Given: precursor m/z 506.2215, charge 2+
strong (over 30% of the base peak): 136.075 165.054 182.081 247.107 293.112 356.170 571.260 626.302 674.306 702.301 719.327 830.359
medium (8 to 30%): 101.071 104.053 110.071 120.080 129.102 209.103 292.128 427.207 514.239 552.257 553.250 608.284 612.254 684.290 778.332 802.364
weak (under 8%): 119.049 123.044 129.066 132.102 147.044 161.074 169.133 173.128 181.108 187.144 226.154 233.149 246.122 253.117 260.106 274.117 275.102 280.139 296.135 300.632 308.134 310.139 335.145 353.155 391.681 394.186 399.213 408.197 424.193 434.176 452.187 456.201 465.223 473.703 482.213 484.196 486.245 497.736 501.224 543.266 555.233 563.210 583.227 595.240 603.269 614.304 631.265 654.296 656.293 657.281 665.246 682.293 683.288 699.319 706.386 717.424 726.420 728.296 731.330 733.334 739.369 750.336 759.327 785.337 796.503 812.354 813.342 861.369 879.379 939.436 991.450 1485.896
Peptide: FAHASGMQY (0.99)
Formula: C45H62N12O13S
Calculated monoisotopic mass: 1010.4280 Da
Precursor error: +0.4 ppm
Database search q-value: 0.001
From protein: Zinc finger and BTB domain-containing protein 40 (ZBTB40, Q9NUA8)
Residues: 816-824
Measured neutral mass: 1010.428 Da
Residues whose order the peaks leave open: F1-H3
Fragment ions:
| m/z | ion |
|---|---|
| 182.081 | y1 |
| 310.139 | y2 |
| 356.170 | b3 |
| 427.207 | b4 |
| 514.239 | b5 |
| 571.260 | b6 |
| 702.301 | b7 |
| 830.359 | b8 |
| 292.128 | y2-H2O |
| 293.112 | y2-NH3 |
| 553.250 | b6-H2O |
| 684.290 | b7-H2O |
| 812.354 | b8-H2O |
| 399.213 | a4 |
| 486.245 | a5 |
| 543.266 | a6 |
| 674.306 | a7 |
| 802.364 | a8 |
| 181.108 | internal-AH-CO |
| 209.103 | internal-AH |
| 260.106 | internal-MQ |
| 280.139 | internal-AHA |
| 296.135 | internal-HAS |
| 353.155 | internal-HASG |
| 101.071 | imm. Q |
| 104.053 | imm. M |
| 110.071 | imm. H |
| 120.080 | imm. F |
| 136.075 | imm. Y |

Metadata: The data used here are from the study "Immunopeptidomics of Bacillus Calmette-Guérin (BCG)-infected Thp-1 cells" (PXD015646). PMA-differentiated THP-1 cells infected with BCG-GFP; lysis, immunoprecipitation with W6/32 (HLA class I), acid elution, RP-HPLC cleanup into two pooled fractions (odd/even); nanoLC-MS/MS on Orbitrap Fusion Lumos, HCD, searched with no enzyme specificity. Experimental condition: organism: Homo sapiens infected with Mycobacterium bovis BCG; strain: THP-1; material: macrophage-like cells (PMA-differentiated); treatment: infection with BCG-GFP; extract: HLA class I-bound peptides (W6/32 immunoprecipitation); fraction: pooled even HPLC fractions. Digestion: none; peptides measured without protease treatment. Acquisition instrument: Orbitrap Fusion Lumos.